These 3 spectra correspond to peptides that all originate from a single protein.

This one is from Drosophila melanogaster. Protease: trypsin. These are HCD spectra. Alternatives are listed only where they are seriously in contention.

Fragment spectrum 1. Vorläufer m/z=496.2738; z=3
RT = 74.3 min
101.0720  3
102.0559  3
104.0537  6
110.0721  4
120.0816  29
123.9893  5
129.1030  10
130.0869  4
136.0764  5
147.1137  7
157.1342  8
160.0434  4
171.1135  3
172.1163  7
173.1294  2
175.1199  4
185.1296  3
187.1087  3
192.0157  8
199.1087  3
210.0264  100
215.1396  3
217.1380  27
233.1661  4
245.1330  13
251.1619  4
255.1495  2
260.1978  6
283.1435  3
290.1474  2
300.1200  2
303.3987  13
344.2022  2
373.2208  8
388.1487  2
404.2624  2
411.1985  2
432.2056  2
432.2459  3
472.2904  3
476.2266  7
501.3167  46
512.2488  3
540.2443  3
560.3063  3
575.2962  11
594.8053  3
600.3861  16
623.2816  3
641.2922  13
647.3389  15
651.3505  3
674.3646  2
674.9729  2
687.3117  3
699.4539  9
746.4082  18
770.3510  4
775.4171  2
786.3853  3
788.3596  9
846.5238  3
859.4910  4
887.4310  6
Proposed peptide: TPGGAQEFVVPTRK 99%
Ion assignments:
- 501.3167: y4
- 120.0816: immonium F
- 600.3861: y5
- 641.2922: b7
- 129.1030: y1-H2O
- 788.3596: b8
- 699.4539: y6
- 147.1137: y1
- 887.4310: b9
- 770.3510: b8-H2O
- 251.1619: y4++
- 130.0869: y1-NH3
- 846.5238: y7
- 102.0559: immonium E
- 171.1135: a2
- 540.2443: PGGAQE internal
- 623.2816: b7-H2O
- 512.2488: b6
- 283.1435: PGGA internal
- 101.0720: immonium Q
- 199.1087: b2
- 404.2624: y3
- 411.1985: PGGAQ internal
Probably mixed in: ESTVVWDR, charge 2, m/z 496.25; its peaks: y1 175.1199, y2 290.1474, y3 476.2266, y4 575.2962, y5 674.3646, y6 775.4171

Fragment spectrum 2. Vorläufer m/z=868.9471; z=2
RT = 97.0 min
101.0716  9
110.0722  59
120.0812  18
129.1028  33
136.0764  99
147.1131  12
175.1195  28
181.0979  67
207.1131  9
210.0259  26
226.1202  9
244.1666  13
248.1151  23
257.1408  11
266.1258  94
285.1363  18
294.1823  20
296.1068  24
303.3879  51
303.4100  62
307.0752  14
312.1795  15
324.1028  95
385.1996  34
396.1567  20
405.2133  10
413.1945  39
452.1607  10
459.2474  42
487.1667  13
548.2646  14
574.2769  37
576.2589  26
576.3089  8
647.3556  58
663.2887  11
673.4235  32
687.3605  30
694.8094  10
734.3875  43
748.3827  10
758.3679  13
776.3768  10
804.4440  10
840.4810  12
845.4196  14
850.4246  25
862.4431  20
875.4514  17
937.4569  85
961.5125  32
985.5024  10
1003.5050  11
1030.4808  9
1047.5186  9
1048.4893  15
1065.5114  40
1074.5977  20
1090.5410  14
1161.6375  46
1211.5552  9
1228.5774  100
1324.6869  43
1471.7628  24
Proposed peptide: AGHFYSLVQSPQQFK 99%
Ion assignments:
- 136.0764: immonium Y
- 266.1258: b3
- 110.0722: immonium H
- 647.3556: y5
- 1161.6375: y10
- 734.3875: y6
- 1324.6869: y11
- 413.1945: b4
- 385.1996: a4
- 129.1028: y1-H2O
- 961.5125: y8
- 576.2589: b5
- 1471.7628: y12
- 248.1151: b3-H2O
- 862.4431: y7
- 294.1823: y2
- 1074.5977: y9
- 120.0812: immonium F
- 285.1363: HF internal
- 875.4514: b8
- 1090.5410: b10
- 548.2646: a5
- 845.4196: y7-NH3
- 758.3679: b7-H2O
- 147.1131: y1
- 663.2887: b6
- 1003.5050: b9
- 257.1408: HF-CO internal
- 776.3768: b7
- 748.3827: a7
- 405.2133: y3-NH3
- 985.5024: b9-H2O
- 226.1202: PQ internal
- 101.0716: a2

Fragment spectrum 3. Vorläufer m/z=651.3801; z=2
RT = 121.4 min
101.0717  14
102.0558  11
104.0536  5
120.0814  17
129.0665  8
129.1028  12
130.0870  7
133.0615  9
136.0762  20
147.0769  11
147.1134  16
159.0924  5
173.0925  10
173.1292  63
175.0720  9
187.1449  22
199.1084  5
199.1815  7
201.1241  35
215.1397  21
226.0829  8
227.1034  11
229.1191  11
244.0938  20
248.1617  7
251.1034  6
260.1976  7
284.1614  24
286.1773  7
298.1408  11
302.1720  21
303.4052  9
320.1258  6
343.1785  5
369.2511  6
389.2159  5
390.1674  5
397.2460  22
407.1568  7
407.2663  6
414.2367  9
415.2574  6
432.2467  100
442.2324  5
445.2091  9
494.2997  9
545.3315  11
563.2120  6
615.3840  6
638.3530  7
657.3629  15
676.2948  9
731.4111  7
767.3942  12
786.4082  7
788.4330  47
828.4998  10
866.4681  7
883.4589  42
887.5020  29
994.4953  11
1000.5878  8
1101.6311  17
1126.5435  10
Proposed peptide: TVTLVGWIPSTK 99%
Ion assignments:
- 432.2467: y4
- 173.1292: a2
- 788.4330: y7
- 201.1241: b2
- 887.5020: y8
- 284.1614: b3-H2O
- 397.2460: b4-H2O
- 187.1449: TL-CO internal
- 215.1397: TL internal
- 302.1720: b3
- 1101.6311: y10
- 147.1134: y1
- 129.1028: y1-H2O
- 545.3315: y5
- 414.2367: y4-H2O
- 1000.5878: y9
- 130.0870: y1-NH3
- 248.1617: y2
- 731.4111: y6
- 415.2574: b4
- 159.0924: immonium W
- 343.1785: VGW internal

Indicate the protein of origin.
Aspartyl-tRNA synthetase, mitochondrial, isoform D (AspRS-m, M9PDL2).

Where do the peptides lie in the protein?
TVTLVGWIPSTK (306-317), TPGGAQEFVVPTRK (631-644), AGHFYSLVQSPQQFK (645-659).

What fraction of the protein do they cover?
The coverage comes to 41 of 1139 residues, or 4%.